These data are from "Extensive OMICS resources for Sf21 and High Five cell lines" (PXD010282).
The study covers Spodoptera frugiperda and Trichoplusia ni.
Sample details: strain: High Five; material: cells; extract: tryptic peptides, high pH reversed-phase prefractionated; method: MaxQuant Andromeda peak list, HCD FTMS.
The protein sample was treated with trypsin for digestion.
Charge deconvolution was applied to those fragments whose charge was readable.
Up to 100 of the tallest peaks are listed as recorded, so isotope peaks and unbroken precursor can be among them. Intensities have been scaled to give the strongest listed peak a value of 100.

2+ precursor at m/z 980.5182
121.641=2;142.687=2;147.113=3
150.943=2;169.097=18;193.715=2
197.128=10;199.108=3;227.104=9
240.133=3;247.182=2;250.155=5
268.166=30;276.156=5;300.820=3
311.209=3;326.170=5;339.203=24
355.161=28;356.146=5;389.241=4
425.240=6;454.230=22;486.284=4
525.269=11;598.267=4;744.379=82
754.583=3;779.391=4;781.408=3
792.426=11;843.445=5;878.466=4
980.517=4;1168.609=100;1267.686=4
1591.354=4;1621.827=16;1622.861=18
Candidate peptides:
- APVAPEQVPEVVPEEIEK, probability 99%
Modifications: none; Calculated monoisotopic mass: 1959.0201 Da; Bonds covered: 10 of 17; Taxon: Trichoplusia ni
Marked peaks:
147.113 → y1
169.097 → b2
197.128 → int PV
199.108 → int PE-CO
227.104 → int PE
250.155 → b3-H2O
268.166 → b3
276.156 → y2
311.209 → a4
326.170 → int VPE
339.203 → b4
355.161 → int PEQ
356.146 → int PEE
389.241 → y3
425.240 → int VPEV
454.230 → int PEQV
744.379 → y6
792.426 → b8
843.445 → y7
980.517 → p++
1168.609 → y10
1267.686 → y11
1621.827 → y14